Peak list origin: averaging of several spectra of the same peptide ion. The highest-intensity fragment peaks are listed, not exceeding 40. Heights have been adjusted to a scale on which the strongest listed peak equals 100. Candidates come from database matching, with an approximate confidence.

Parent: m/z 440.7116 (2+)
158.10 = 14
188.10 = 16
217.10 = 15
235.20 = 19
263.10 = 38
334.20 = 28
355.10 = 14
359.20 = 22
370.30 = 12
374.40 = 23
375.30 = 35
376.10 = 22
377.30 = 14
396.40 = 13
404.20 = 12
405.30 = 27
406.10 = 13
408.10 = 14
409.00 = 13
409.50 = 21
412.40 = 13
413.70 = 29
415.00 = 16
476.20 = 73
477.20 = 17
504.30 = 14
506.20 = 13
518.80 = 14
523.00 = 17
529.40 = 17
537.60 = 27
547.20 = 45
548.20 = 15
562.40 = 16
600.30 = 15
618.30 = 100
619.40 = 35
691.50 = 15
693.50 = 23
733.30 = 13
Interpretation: FDAATEAR - 99%
Modifications: none
Calculated monoisotopic mass: 879.4086 Da
Protein match: UPF0304 protein YfbU (yfbU, P0A8W8)
Protein positions: 95-102
Residues whose order the peaks leave open: E6-R8
Annotation: y6 at 618.30, y4 at 476.20, y5 at 547.20, b2 at 263.10, y3 at 375.30, y6 M+1 at 619.40, b3 at 334.20, b4 at 405.30, a2 at 235.20, y4 M+1 at 477.20, y5 M+1 at 548.20, y6-H2O at 600.30, y1-NH3 at 158.10, y7 at 733.30, b5 at 506.20

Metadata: Organism of origin: Escherichia coli. These are CID spectra. Fragment masses are of low resolution, good to about 0.5 m/z.